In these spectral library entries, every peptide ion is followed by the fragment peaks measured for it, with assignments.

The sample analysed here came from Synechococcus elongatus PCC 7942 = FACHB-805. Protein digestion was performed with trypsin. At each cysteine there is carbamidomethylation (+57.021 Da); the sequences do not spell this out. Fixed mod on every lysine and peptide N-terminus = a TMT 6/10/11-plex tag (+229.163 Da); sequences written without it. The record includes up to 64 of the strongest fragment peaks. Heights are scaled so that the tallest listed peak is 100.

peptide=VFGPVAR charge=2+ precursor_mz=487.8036
112.087 10 Imm-R-NH3
114.067 9
115.087 6
116.071 12
120.081 3 Imm-F
132.070 2
134.076 2
155.081 5 int. GP
157.108 2 y1-H2O
158.092 21 y1-NH3
169.134 13 int. PV-CO
173.150 5
175.119 78 y1
175.156 2
176.160 3
186.124 4
186.153 5
187.108 2
188.160 5
197.129 5 int. PV
211.884 18
211.893 8
226.155 4
229.130 15 y2-NH3
229.167 2
230.170 68 intact tag
246.156 6 y2
248.181 14
254.150 7 int. GPV
268.165 2 int. PVA
286.176 2
297.192 2
301.244 31 a1
302.150 5 int. FGP
315.694 5
325.187 4 int. GPVA
329.239 36 b1
373.224 9
401.219 4 int. FGPV
425.250 10 y4-NH3
442.277 5 y4
448.312 4 a2
472.255 3
476.307 16 b2
482.272 9 y5-NH3
499.299 17 y5
533.329 100 b3
602.385 2 a4
629.341 7 y6-NH3
630.381 7 b4
646.367 38 y6
701.455 29 a5
729.450 28 b5
745.436 14
772.490 3 a6
799.446 3
800.438 2
800.492 8 b6
802.457 7
816.473 20
817.473 41
819.483 22
820.480 78
849.479 2
Estimated probability: 99%

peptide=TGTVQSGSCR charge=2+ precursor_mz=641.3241
110.072 9
112.051 4
112.087 9 Imm-R-NH3
115.087 4
116.071 4
133.043 10 Imm-C(cam)
158.093 11 y1-NH3
159.998 13
173.150 11
175.119 27 y1
186.153 4
212.484 4
212.492 47
228.134 4
230.170 63 intact tag
245.181 8
248.181 43
287.192 6
301.983 4
302.428 4
303.223 8 a1
318.123 19 y2-NH3
331.218 12 b1
335.150 4 y2
358.710 4
376.276 5
377.279 5
388.239 7 b2
405.155 7 y3-NH3
471.276 4 b3-H2O
479.204 5 y4
489.288 23 b3
523.306 3
549.210 7 y5-NH3
560.361 9 a4
566.236 8 y5
570.346 3 b4-H2O
588.356 25 b4
595.820 6
619.311 18
623.315 3
623.386 4
626.320 4
632.319 14 precursor-H2O^2+
688.422 4 a5
694.293 8 y6
716.414 15 b5
785.438 4 b6-H2O
793.363 10 y7
803.446 12 b6
860.467 8 b7
894.408 7 y8
919.507 5 a8
929.489 5 b8-H2O
947.499 8 b8
951.435 19 y9
1052.480 15
1079.535 4
1083.499 5
1107.505 3
1109.509 7
1124.518 25
1127.524 100
1192.270 3
Estimated probability: 99%

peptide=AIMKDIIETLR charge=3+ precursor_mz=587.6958
110.072 32
112.087 8 Imm-R-NH3
115.087 6
116.071 8
120.081 41
136.076 22
158.093 20 y1-NH3
159.092 16
173.150 6
175.119 94 y1
183.150 6
186.153 9
188.160 8
190.097 9
212.768 23
227.635 6
230.170 100 intact tag
248.181 49
271.176 7 y2-NH3
273.212 15 a1
285.148 9
288.203 17 y2
301.208 32 b1
305.161 18
343.255 6
376.276 30
389.251 13 y3
398.266 9
400.276 9
414.292 12 b2
509.313 47 b5^2+
529.319 26
531.335 6
545.332 6 b3
565.854 29 b6^2+
569.288 15
622.395 9 b7^2+
622.899 10 b7^2+ isotope
642.403 42
647.425 12
682.373 7
686.918 17 b8^2+
730.940 6 y10^2+
737.412 6
744.462 19 y6
755.487 43
776.466 9
801.977 10
802.477 28
802.978 32
808.450 6
854.555 23
859.492 7 y7
860.493 7
875.536 15
946.572 15
978.552 8
1017.614 10 b5
1018.608 36
1020.620 26
1021.617 26
1446.822 6
1450.839 7
1452.828 7
Estimated probability: 99%

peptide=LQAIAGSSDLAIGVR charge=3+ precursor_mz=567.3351
112.087 1 Imm-R-NH3
116.071 1
120.081 2
133.065 5
136.076 2
157.134 2
158.093 5 y1-NH3
175.119 18 y1
205.086 6
229.112 1
230.171 11 intact tag
236.160 2
248.181 11
271.177 3
302.429 1
314.183 2 y3-NH3
314.223 1
315.260 1 a1
317.202 6
329.109 2
331.209 5 y3
343.255 4 b1
345.198 4
376.276 1
427.267 2 y4-NH3
431.284 1
444.293 5 y4
471.313 13 b2
492.806 10
499.814 1
514.356 3 a3
514.376 1
515.331 8 y5
523.368 6
529.282 1
535.323 5
535.825 100
542.351 26 b3
549.291 2
557.277 6
560.312 3
621.275 3
627.440 2 a4
628.414 8 y6
642.366 1
643.414 2
655.434 10 b4
670.362 8
726.449 4
734.360 3
743.441 4 y7
783.445 6
783.495 2 b6
830.475 3 y8
841.475 2
847.443 2
896.527 1
913.515 5
915.525 5
917.504 1 y9
974.525 4 y10
1027.554 1 y11-H2O
1045.564 4 y11
1072.586 2 b9
Estimated probability: 99%

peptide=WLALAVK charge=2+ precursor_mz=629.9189
110.072 9
112.087 3
115.087 3
120.081 9
136.076 14
157.134 3
158.093 4
173.150 9
175.119 16
175.156 2
176.160 5
183.113 3
185.129 3
186.153 6
188.160 7
201.123 2
215.139 3
230.170 100 intact tag
243.134 5
248.181 23
255.145 4
272.172 3
273.177 3
273.213 14
301.208 33
376.276 28 y1
386.297 9
388.255 11 a1
414.292 32
416.250 23 b1
431.318 4
447.313 3
452.287 4
475.344 13 y2
489.288 3
501.342 3 a2
504.355 2
514.356 12
517.281 6
518.278 12
529.334 18 b2
542.351 46
544.329 3
546.382 18 y3
587.768 3
600.371 24 b3
601.387 16
624.429 5
659.465 11 y4
699.415 3
700.419 4
713.456 17 b4
730.503 15 y5
759.420 4
784.492 14 b5
803.402 3
831.459 5
843.586 13 y6
883.561 4 b6
943.548 3
1029.669 5
1101.704 8
1103.715 9
1104.714 10
Estimated probability: 99%

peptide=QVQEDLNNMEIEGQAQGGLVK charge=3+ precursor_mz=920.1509
169.061 9
186.087 23 int. GQ
197.129 5
200.103 7 int. QA
212.066 5
215.139 9 int. EI-CO
228.134 7 int. VQ
229.093 11 int. NN
230.170 34 intact tag
243.134 14 int. EI
245.077 5 int. ED
246.091 7 int. NM
248.181 6
257.124 9 int. GQA
261.090 9 int. ME
297.119 15 int. EGQ-H2O
315.130 9 int. EGQ
325.151 6
330.234 5 a1
358.229 23 b1
368.156 6
375.134 7 int. NME
376.276 100 y1
386.167 4 int. EGQA
406.763 6
415.216 11
429.302 5 a2
457.297 31 b2
471.759 9
475.344 65 y2
528.288 6
563.291 5
577.288 16
585.356 39 b3
585.801 40
588.428 17 y3
642.810 7
645.450 30 y4
651.322 31
702.471 89 y5
707.330 8
714.398 27 b4
812.520 4
813.503 14 y6-NH3
829.426 81 b5
830.529 37 y6
901.567 33 y7
942.510 45 b6
1028.559 5 a7
1029.626 4 y8
1056.553 33 b7
1069.621 5 y9-NH3
1086.647 24 y9
1142.598 5 a8
1153.569 8 b8-NH3
1170.595 34 b8
1215.691 12 y10
1301.637 16 b9
1328.780 5 y11
1402.687 5 a10
1413.654 11 b10-NH3
1430.679 33 b10
1543.766 6 b11
1672.802 5 b12
Estimated probability: 99%